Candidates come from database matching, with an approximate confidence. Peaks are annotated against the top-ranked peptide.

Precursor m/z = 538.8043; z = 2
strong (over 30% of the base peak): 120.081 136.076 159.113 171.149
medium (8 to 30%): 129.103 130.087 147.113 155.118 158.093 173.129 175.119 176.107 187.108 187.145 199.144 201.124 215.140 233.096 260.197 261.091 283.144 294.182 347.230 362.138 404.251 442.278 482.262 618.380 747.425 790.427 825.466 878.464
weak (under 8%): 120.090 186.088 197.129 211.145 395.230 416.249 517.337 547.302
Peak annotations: 147.113 is y1 +K | 260.197 is y2 +I | 347.230 is y3 +S | 404.251 is y4 +G | 517.337 is y5 +L | 618.380 is y6 +T | 747.425 is y7 +E | 878.464 is y8 +M | 199.144 is b2 +VV | 129.103 is y1-H2O | 130.087 is y1-NH3 | 171.149 is a2 | 362.138 is int. MET
Sequence: VVMETLGSIK
Conf.: 99%
Formula: C47H85N11O15S; Theoretical neutral mass: 1075.5947 Da; Intensity explained: 38%; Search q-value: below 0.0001; From protein: Delta-aminolevulinic acid dehydratase (hemB, B4EX90); Position in protein: 295-304; Neutral mass: 1075.594 Da; Order not fixed by the main ion series: none

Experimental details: The study covers Candida albicans and Proteus mirabilis HI4320. Experimental condition: strain: HI4320; medium: KBM cell culture medium; treatment: none (unconditioned medium); time: 5 h. Protease: trypsin. Instrument: Q Exactive HF.